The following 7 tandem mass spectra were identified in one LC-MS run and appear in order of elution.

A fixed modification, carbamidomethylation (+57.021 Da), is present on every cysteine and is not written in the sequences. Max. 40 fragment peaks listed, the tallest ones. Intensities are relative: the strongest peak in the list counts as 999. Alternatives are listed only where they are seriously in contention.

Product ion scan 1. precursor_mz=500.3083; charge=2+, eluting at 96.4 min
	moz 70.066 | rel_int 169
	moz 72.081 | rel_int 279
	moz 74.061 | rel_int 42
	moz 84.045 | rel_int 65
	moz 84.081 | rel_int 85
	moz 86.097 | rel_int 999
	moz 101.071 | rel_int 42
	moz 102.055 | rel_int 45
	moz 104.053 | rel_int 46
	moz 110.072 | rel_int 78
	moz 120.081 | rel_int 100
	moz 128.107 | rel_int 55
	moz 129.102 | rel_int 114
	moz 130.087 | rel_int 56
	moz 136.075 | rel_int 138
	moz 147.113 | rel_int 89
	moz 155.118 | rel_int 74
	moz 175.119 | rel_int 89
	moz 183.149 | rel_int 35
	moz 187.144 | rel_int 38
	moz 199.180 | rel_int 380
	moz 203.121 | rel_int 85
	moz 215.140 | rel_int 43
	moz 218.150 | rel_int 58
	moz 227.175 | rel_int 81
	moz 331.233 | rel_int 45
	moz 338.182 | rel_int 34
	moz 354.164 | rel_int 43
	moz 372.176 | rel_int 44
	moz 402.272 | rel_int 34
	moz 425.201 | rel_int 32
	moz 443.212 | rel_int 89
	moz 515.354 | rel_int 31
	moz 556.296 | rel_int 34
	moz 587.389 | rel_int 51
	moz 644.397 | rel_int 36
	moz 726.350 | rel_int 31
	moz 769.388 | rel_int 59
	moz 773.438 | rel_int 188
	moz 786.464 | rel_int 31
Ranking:
1. LIEELAIAK (near certain)
Mods: none | Protein: RUN and FYVE domain-containing protein 2 (Rufy2, Q8R4C2) | Location: 237-245
Fragment assignments:
	moz 70.066 | rel_int 169 | id none
	moz 72.081 | rel_int 279 | id none
	moz 74.061 | rel_int 42 | id none
	moz 84.045 | rel_int 65 | id Imm-E-18
	moz 84.081 | rel_int 85 | id Imm-K-17
	moz 86.097 | rel_int 999 | id Imm-L/I
	moz 101.071 | rel_int 42 | id none
	moz 102.055 | rel_int 45 | id Imm-E
	moz 104.053 | rel_int 46 | id none
	moz 110.072 | rel_int 78 | id none
	moz 120.081 | rel_int 100 | id none
	moz 128.107 | rel_int 55 | id none
	moz 129.102 | rel_int 114 | id y1-18
	moz 130.087 | rel_int 56 | id y1-17
	moz 136.075 | rel_int 138 | id none
	moz 147.113 | rel_int 89 | id y1
	moz 155.118 | rel_int 74 | id none
	moz 175.119 | rel_int 89 | id none
	moz 183.149 | rel_int 35 | id none
	moz 187.144 | rel_int 38 | id none
	moz 199.180 | rel_int 380 | id a2
	moz 203.121 | rel_int 85 | id none
	moz 215.140 | rel_int 43 | id none
	moz 218.150 | rel_int 58 | id y2
	moz 227.175 | rel_int 81 | id b2
	moz 331.233 | rel_int 45 | id y3
	moz 338.182 | rel_int 34 | id none
	moz 354.164 | rel_int 43 | id internal IEE-18
	moz 372.176 | rel_int 44 | id internal IEE
	moz 402.272 | rel_int 34 | id y4
	moz 425.201 | rel_int 32 | id none
	moz 443.212 | rel_int 89 | id internal EELA
	moz 515.354 | rel_int 31 | id y5
	moz 556.296 | rel_int 34 | id none
	moz 587.389 | rel_int 51 | id none
	moz 644.397 | rel_int 36 | id y6
	moz 726.350 | rel_int 31 | id none
	moz 769.388 | rel_int 59 | id none
	moz 773.438 | rel_int 188 | id y7
	moz 786.464 | rel_int 31 | id none

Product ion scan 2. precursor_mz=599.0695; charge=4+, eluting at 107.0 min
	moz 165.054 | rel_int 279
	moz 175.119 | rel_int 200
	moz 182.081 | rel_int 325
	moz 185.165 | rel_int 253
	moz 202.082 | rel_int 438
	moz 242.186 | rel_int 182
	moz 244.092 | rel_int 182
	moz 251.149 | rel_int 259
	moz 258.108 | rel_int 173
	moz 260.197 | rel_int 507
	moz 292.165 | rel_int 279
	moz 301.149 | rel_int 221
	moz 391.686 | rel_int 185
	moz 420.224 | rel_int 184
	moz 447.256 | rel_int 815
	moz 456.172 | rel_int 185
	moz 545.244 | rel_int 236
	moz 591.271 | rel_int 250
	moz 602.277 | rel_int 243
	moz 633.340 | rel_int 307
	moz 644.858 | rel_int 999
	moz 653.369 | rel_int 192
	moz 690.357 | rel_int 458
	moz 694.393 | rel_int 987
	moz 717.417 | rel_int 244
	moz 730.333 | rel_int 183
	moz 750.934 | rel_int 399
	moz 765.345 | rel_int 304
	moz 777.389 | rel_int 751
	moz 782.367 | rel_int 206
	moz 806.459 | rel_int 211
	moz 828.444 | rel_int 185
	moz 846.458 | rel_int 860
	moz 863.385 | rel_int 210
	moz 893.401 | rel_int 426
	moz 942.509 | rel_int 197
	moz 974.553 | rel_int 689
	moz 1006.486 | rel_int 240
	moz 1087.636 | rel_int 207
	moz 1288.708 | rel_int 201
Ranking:
1. YKQETDQLVSNLKEENTLLK (near certain)
Mods: none | Protein: Unconventional myosin-Va (Myo5a, Q99104) | Location: 1016-1035
Fragment assignments:
	moz 165.054 | rel_int 279 | id none
	moz 175.119 | rel_int 200 | id none
	moz 182.081 | rel_int 325 | id none
	moz 185.165 | rel_int 253 | id none
	moz 202.082 | rel_int 438 | id internal SN
	moz 242.186 | rel_int 182 | id y2-18
	moz 244.092 | rel_int 182 | id internal DQ
	moz 251.149 | rel_int 259 | id none
	moz 258.108 | rel_int 173 | id internal QE
	moz 260.197 | rel_int 507 | id y2
	moz 292.165 | rel_int 279 | id b2
	moz 301.149 | rel_int 221 | id internal VSN
	moz 391.686 | rel_int 185 | id none
	moz 420.224 | rel_int 184 | id b3
	moz 447.256 | rel_int 815 | id none
	moz 456.172 | rel_int 185 | id none
	moz 545.244 | rel_int 236 | id none
	moz 591.271 | rel_int 250 | id none
	moz 602.277 | rel_int 243 | id none
	moz 633.340 | rel_int 307 | id none
	moz 644.858 | rel_int 999 | id y11(2+)
	moz 653.369 | rel_int 192 | id none
	moz 690.357 | rel_int 458 | id none
	moz 694.393 | rel_int 987 | id y12(2+)
	moz 717.417 | rel_int 244 | id y6
	moz 730.333 | rel_int 183 | id none
	moz 750.934 | rel_int 399 | id y13(2+)
	moz 765.345 | rel_int 304 | id b6
	moz 777.389 | rel_int 751 | id none
	moz 782.367 | rel_int 206 | id none
	moz 806.459 | rel_int 211 | id y14-17(2+)
	moz 828.444 | rel_int 185 | id y7-18
	moz 846.458 | rel_int 860 | id y7
	moz 863.385 | rel_int 210 | id none
	moz 893.401 | rel_int 426 | id b7
	moz 942.509 | rel_int 197 | id none
	moz 974.553 | rel_int 689 | id y8
	moz 1006.486 | rel_int 240 | id b8
	moz 1087.636 | rel_int 207 | id y9
	moz 1288.708 | rel_int 201 | id y11

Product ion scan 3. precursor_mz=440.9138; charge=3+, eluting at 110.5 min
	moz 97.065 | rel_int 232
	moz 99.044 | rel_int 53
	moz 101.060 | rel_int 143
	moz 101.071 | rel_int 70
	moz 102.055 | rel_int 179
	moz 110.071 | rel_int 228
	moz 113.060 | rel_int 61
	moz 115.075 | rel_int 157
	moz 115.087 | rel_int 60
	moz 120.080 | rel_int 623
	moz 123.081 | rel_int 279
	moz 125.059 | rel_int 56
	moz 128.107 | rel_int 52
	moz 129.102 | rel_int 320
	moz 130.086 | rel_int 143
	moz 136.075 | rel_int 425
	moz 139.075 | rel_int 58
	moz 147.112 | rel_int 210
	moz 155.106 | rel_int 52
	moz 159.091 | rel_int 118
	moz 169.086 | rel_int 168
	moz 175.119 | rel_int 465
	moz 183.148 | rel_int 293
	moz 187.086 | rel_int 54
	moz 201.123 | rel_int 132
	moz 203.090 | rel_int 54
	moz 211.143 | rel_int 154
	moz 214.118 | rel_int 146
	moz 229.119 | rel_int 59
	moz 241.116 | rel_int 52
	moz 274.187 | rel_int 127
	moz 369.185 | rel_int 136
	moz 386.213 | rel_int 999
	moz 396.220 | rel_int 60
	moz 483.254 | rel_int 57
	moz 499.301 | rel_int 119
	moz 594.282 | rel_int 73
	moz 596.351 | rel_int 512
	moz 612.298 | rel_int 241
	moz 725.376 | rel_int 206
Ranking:
1. SPQGLELPLPNR (near certain)
Mods: none | Protein: Ankyrin-2 (Ank2, Q8C8R3) | Location: 2364-2375
Fragment assignments:
	moz 97.065 | rel_int 232 | id none
	moz 99.044 | rel_int 53 | id none
	moz 101.060 | rel_int 143 | id none
	moz 101.071 | rel_int 70 | id Imm-Q
	moz 102.055 | rel_int 179 | id Imm-E
	moz 110.071 | rel_int 228 | id none
	moz 113.060 | rel_int 61 | id none
	moz 115.075 | rel_int 157 | id none
	moz 115.087 | rel_int 60 | id none
	moz 120.080 | rel_int 623 | id none
	moz 123.081 | rel_int 279 | id none
	moz 125.059 | rel_int 56 | id none
	moz 128.107 | rel_int 52 | id none
	moz 129.102 | rel_int 320 | id none
	moz 130.086 | rel_int 143 | id none
	moz 136.075 | rel_int 425 | id none
	moz 139.075 | rel_int 58 | id none
	moz 147.112 | rel_int 210 | id none
	moz 155.106 | rel_int 52 | id none
	moz 159.091 | rel_int 118 | id none
	moz 169.086 | rel_int 168 | id none
	moz 175.119 | rel_int 465 | id y1
	moz 183.148 | rel_int 293 | id none
	moz 187.086 | rel_int 54 | id none
	moz 201.123 | rel_int 132 | id none
	moz 203.090 | rel_int 54 | id none
	moz 211.143 | rel_int 154 | id none
	moz 214.118 | rel_int 146 | id none
	moz 229.119 | rel_int 59 | id none
	moz 241.116 | rel_int 52 | id none
	moz 274.187 | rel_int 127 | id none
	moz 369.185 | rel_int 136 | id y3-17
	moz 386.213 | rel_int 999 | id y3
	moz 396.220 | rel_int 60 | id none
	moz 483.254 | rel_int 57 | id b5
	moz 499.301 | rel_int 119 | id y4
	moz 594.282 | rel_int 73 | id b6-18
	moz 596.351 | rel_int 512 | id y5
	moz 612.298 | rel_int 241 | id b6
	moz 725.376 | rel_int 206 | id b7

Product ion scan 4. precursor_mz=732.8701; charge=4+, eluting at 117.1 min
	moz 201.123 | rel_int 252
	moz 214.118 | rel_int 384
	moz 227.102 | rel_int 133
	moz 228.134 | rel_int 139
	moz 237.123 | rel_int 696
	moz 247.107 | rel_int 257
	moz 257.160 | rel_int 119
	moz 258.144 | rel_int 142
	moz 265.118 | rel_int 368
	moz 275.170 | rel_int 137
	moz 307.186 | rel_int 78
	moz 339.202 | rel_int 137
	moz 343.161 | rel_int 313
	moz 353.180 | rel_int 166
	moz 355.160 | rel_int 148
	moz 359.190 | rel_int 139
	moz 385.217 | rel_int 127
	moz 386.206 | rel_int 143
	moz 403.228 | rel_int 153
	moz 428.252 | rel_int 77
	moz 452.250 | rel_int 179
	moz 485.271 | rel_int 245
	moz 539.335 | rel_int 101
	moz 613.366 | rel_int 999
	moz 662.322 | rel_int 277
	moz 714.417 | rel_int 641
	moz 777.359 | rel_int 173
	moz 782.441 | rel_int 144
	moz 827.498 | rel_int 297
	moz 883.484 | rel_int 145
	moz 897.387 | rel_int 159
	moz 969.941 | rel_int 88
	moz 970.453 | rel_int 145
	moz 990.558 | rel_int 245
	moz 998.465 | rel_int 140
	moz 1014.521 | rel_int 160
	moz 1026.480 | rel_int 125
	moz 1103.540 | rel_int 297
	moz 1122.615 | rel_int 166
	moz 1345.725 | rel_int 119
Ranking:
1. YTLCSDNHGIKPPTPEQYLTPLQQK (very likely)
Mods: only the fixed ones | Protein: Syntaphilin (Snph, Q80U23) | Location: 58-82
Fragment assignments:
	moz 201.123 | rel_int 252 | id none
	moz 214.118 | rel_int 384 | id none
	moz 227.102 | rel_int 133 | id internal PE
	moz 228.134 | rel_int 139 | id none
	moz 237.123 | rel_int 696 | id a2
	moz 247.107 | rel_int 257 | id b2-18
	moz 257.160 | rel_int 119 | id y2-18
	moz 258.144 | rel_int 142 | id y2-17
	moz 265.118 | rel_int 368 | id b2
	moz 275.170 | rel_int 137 | id y2
	moz 307.186 | rel_int 78 | id y5(2+)
	moz 339.202 | rel_int 137 | id internal PLQ
	moz 343.161 | rel_int 313 | id none
	moz 353.180 | rel_int 166 | id none
	moz 355.160 | rel_int 148 | id internal PEQ
	moz 359.190 | rel_int 139 | id none
	moz 385.217 | rel_int 127 | id y3-18
	moz 386.206 | rel_int 143 | id y3-17
	moz 403.228 | rel_int 153 | id y3
	moz 428.252 | rel_int 77 | id none
	moz 452.250 | rel_int 179 | id none
	moz 485.271 | rel_int 245 | id none
	moz 539.335 | rel_int 101 | id none
	moz 613.366 | rel_int 999 | id y5
	moz 662.322 | rel_int 277 | id none
	moz 714.417 | rel_int 641 | id y6
	moz 777.359 | rel_int 173 | id none
	moz 782.441 | rel_int 144 | id none
	moz 827.498 | rel_int 297 | id y7
	moz 883.484 | rel_int 145 | id none
	moz 897.387 | rel_int 159 | id none
	moz 969.941 | rel_int 88 | id b17(2+)
	moz 970.453 | rel_int 145 | id none
	moz 990.558 | rel_int 245 | id y8
	moz 998.465 | rel_int 140 | id none
	moz 1014.521 | rel_int 160 | id none
	moz 1026.480 | rel_int 125 | id none
	moz 1103.540 | rel_int 297 | id none
	moz 1122.615 | rel_int 166 | id none
	moz 1345.725 | rel_int 119 | id none

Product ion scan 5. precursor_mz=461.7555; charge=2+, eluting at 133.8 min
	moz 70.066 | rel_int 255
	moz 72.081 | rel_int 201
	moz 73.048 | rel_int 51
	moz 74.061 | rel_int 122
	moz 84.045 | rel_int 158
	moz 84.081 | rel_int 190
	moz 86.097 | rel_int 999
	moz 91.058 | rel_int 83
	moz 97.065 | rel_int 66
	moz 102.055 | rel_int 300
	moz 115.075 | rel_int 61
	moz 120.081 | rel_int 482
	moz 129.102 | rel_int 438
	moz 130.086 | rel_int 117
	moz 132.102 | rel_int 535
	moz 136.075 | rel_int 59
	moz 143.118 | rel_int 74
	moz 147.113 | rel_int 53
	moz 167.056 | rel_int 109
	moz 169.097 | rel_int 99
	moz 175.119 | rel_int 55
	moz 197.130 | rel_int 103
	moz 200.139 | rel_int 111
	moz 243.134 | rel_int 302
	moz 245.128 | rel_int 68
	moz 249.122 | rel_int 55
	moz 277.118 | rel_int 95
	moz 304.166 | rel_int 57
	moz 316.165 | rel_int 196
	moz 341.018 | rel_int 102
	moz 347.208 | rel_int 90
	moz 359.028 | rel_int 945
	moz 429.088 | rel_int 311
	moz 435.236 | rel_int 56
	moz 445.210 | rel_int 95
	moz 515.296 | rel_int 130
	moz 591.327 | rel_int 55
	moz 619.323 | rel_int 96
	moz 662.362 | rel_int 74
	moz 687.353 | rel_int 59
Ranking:
1. AKFPAFEL (near certain)
Mods: none | Protein: Glutathione S-transferase LANCL1 (Lancl1, O89112) | Location: 392-399
Fragment assignments:
	moz 70.066 | rel_int 255 | id Imm-P
	moz 72.081 | rel_int 201 | id none
	moz 73.048 | rel_int 51 | id none
	moz 74.061 | rel_int 122 | id none
	moz 84.045 | rel_int 158 | id Imm-E-18
	moz 84.081 | rel_int 190 | id Imm-K-17
	moz 86.097 | rel_int 999 | id Imm-L/I
	moz 91.058 | rel_int 83 | id none
	moz 97.065 | rel_int 66 | id none
	moz 102.055 | rel_int 300 | id Imm-E
	moz 115.075 | rel_int 61 | id none
	moz 120.081 | rel_int 482 | id Imm-F
	moz 129.102 | rel_int 438 | id none
	moz 130.086 | rel_int 117 | id none
	moz 132.102 | rel_int 535 | id y1
	moz 136.075 | rel_int 59 | id none
	moz 143.118 | rel_int 74 | id none
	moz 147.113 | rel_int 53 | id none
	moz 167.056 | rel_int 109 | id none
	moz 169.097 | rel_int 99 | id none
	moz 175.119 | rel_int 55 | id none
	moz 197.130 | rel_int 103 | id none
	moz 200.139 | rel_int 111 | id b2
	moz 243.134 | rel_int 302 | id y2-18
	moz 245.128 | rel_int 68 | id none
	moz 249.122 | rel_int 55 | id none
	moz 277.118 | rel_int 95 | id none
	moz 304.166 | rel_int 57 | id none
	moz 316.165 | rel_int 196 | id internal FPA
	moz 341.018 | rel_int 102 | id none
	moz 347.208 | rel_int 90 | id b3
	moz 359.028 | rel_int 945 | id none
	moz 429.088 | rel_int 311 | id none
	moz 435.236 | rel_int 56 | id none
	moz 445.210 | rel_int 95 | id internal PAFE
	moz 515.296 | rel_int 130 | id b5
	moz 591.327 | rel_int 55 | id none
	moz 619.323 | rel_int 96 | id none
	moz 662.362 | rel_int 74 | id b6
	moz 687.353 | rel_int 59 | id none

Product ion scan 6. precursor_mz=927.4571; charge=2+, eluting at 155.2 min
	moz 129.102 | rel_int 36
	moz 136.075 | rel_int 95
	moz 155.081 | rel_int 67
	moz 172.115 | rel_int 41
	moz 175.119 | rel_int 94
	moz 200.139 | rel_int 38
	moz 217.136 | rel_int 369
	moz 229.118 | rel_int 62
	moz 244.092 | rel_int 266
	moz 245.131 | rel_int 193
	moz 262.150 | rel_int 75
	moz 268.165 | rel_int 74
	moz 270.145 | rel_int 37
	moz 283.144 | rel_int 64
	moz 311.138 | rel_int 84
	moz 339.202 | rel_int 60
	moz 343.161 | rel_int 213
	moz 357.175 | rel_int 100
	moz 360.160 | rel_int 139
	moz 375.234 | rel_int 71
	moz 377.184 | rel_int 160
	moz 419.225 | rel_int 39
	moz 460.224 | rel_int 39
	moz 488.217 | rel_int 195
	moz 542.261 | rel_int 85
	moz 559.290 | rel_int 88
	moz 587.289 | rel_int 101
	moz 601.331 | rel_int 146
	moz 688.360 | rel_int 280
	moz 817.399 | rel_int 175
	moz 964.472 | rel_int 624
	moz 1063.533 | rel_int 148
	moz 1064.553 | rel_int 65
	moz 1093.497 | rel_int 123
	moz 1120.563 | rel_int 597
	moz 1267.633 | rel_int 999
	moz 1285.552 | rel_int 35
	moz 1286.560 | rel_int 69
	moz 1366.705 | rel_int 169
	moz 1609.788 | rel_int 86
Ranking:
1. MIDQVFGVFESPELSR (near certain)
Mods: none | Protein: Centrosomal protein of 170 kDa protein B (Cep170b, Q80U49) | Location: 585-600
Fragment assignments:
	moz 129.102 | rel_int 36 | id none
	moz 136.075 | rel_int 95 | id none
	moz 155.081 | rel_int 67 | id none
	moz 172.115 | rel_int 41 | id none
	moz 175.119 | rel_int 94 | id y1
	moz 200.139 | rel_int 38 | id none
	moz 217.136 | rel_int 369 | id a2
	moz 229.118 | rel_int 62 | id internal ID
	moz 244.092 | rel_int 266 | id internal DQ
	moz 245.131 | rel_int 193 | id b2
	moz 262.150 | rel_int 75 | id y2
	moz 268.165 | rel_int 74 | id none
	moz 270.145 | rel_int 37 | id none
	moz 283.144 | rel_int 64 | id none
	moz 311.138 | rel_int 84 | id none
	moz 339.202 | rel_int 60 | id none
	moz 343.161 | rel_int 213 | id internal DQV
	moz 357.175 | rel_int 100 | id internal IDQ
	moz 360.160 | rel_int 139 | id b3
	moz 375.234 | rel_int 71 | id y3
	moz 377.184 | rel_int 160 | id none
	moz 419.225 | rel_int 39 | id none
	moz 460.224 | rel_int 39 | id a4
	moz 488.217 | rel_int 195 | id b4
	moz 542.261 | rel_int 85 | id none
	moz 559.290 | rel_int 88 | id a5
	moz 587.289 | rel_int 101 | id b5
	moz 601.331 | rel_int 146 | id y5
	moz 688.360 | rel_int 280 | id y6
	moz 817.399 | rel_int 175 | id y7
	moz 964.472 | rel_int 624 | id y8
	moz 1063.533 | rel_int 148 | id y9
	moz 1064.553 | rel_int 65 | id none
	moz 1093.497 | rel_int 123 | id none
	moz 1120.563 | rel_int 597 | id y10
	moz 1267.633 | rel_int 999 | id y11
	moz 1285.552 | rel_int 35 | id none
	moz 1286.560 | rel_int 69 | id none
	moz 1366.705 | rel_int 169 | id y12
	moz 1609.788 | rel_int 86 | id y14

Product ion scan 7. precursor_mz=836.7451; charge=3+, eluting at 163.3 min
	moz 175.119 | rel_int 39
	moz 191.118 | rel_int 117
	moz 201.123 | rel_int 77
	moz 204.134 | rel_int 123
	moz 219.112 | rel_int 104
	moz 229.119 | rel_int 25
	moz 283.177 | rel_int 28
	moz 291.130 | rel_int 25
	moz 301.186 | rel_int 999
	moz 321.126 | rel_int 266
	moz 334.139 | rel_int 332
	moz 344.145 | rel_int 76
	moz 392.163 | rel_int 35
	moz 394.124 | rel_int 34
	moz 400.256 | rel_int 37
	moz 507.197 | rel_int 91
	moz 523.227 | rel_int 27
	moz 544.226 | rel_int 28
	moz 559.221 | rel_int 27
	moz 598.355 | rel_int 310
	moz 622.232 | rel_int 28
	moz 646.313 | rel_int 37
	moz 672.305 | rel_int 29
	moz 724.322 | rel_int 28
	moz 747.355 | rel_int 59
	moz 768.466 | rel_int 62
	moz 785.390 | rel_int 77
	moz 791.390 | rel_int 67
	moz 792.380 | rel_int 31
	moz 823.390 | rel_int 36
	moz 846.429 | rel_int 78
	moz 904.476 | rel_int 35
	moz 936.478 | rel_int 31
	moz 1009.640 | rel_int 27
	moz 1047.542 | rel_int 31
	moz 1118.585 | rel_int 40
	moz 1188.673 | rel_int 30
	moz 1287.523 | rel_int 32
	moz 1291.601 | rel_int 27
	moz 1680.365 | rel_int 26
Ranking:
1. (ac)-MFADLDYDIEEDKLGIPTVPGK (very likely)
Mods: acetylation on the N-terminus
Fragment assignments:
	moz 175.119 | rel_int 39 | id none
	moz 191.118 | rel_int 117 | id internal FA-28
	moz 201.123 | rel_int 77 | id internal TV
	moz 204.134 | rel_int 123 | id y2
	moz 219.112 | rel_int 104 | id internal FA
	moz 229.119 | rel_int 25 | id internal DL
	moz 283.177 | rel_int 28 | id y3-18
	moz 291.130 | rel_int 25 | id none
	moz 301.186 | rel_int 999 | id y3
	moz 321.126 | rel_int 266 | id b2
	moz 334.139 | rel_int 332 | id internal FAD
	moz 344.145 | rel_int 76 | id internal DLD
	moz 392.163 | rel_int 35 | id b3
	moz 394.124 | rel_int 34 | id internal DYD
	moz 400.256 | rel_int 37 | id y4
	moz 507.197 | rel_int 91 | id none
	moz 523.227 | rel_int 27 | id none
	moz 544.226 | rel_int 28 | id none
	moz 559.221 | rel_int 27 | id none
	moz 598.355 | rel_int 310 | id y6
	moz 622.232 | rel_int 28 | id none
	moz 646.313 | rel_int 37 | id none
	moz 672.305 | rel_int 29 | id none
	moz 724.322 | rel_int 28 | id none
	moz 747.355 | rel_int 59 | id none
	moz 768.466 | rel_int 62 | id y8
	moz 785.390 | rel_int 77 | id none
	moz 791.390 | rel_int 67 | id none
	moz 792.380 | rel_int 31 | id none
	moz 823.390 | rel_int 36 | id none
	moz 846.429 | rel_int 78 | id none
	moz 904.476 | rel_int 35 | id none
	moz 936.478 | rel_int 31 | id none
	moz 1009.640 | rel_int 27 | id y10
	moz 1047.542 | rel_int 31 | id none
	moz 1118.585 | rel_int 40 | id none
	moz 1188.673 | rel_int 30 | id none
	moz 1287.523 | rel_int 32 | id none
	moz 1291.601 | rel_int 27 | id none
	moz 1680.365 | rel_int 26 | id none

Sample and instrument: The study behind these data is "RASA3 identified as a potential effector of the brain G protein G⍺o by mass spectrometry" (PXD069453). The sample was obtained from Mus musculus. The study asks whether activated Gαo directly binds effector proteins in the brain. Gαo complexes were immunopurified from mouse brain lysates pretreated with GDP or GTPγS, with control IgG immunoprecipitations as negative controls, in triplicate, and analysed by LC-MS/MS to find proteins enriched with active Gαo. The sample: material: whole brain lysate immunoprecipitate; treatment: anti-Gαo IP, GDP; dose: 100 µM nucleotide; extract: gel plug in-gel tryptic digest. Cleaved with trypsin. Acquisition was done on Q Exactive Plus.